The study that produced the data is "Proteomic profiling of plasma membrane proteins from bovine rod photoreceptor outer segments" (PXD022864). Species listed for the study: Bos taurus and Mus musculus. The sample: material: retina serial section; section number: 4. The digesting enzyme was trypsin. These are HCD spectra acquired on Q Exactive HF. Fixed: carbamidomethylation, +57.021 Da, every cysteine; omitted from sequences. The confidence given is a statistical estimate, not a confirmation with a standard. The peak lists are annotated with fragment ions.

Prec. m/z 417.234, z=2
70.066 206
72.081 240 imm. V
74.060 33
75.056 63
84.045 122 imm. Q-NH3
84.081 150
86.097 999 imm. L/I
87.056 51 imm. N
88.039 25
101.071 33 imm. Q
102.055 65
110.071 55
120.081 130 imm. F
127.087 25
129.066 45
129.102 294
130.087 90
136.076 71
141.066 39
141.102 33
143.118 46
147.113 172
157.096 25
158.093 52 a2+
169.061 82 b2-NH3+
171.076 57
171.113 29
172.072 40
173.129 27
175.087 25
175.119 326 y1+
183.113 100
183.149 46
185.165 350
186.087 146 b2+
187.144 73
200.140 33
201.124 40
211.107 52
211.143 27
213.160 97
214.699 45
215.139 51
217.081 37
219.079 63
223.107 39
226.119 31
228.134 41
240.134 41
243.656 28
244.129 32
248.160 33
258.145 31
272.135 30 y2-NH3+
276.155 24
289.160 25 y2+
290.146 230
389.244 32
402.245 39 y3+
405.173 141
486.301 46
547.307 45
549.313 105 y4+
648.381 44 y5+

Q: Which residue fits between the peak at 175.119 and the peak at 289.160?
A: The interval measures 114.041 and matches asparagine (N), residue mass 114.043.

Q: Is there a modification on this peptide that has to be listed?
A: Nope.

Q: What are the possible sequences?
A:
* GQVFLNR [98%]

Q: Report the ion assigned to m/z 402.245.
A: Peak at m/z 402.245, assigned y3+: the last 3 residues (LNR), charge 1+.

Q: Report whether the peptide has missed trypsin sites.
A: None.

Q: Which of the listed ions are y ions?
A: y1, y2, y3, y4 and y5.